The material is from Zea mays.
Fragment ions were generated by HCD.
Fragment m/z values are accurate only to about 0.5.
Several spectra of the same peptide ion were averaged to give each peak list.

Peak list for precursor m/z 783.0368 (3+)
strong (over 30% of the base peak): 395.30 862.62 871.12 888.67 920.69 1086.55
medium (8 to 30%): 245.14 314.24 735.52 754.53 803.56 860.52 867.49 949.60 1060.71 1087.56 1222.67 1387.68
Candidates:
1. LPAILVC[Carbamidomethyl]ENNHYGM[Oxidation]GTAEWR (65%)
2. LPAILVC[Carbamidomethyl]ENNHYGMGTAEW[Oxidation]R (25%)
Interpreted peaks (first sequence):
1086.55	y9+
871.12	y14++
920.69	y15++
395.30	b4+
1087.56	y9+ 13C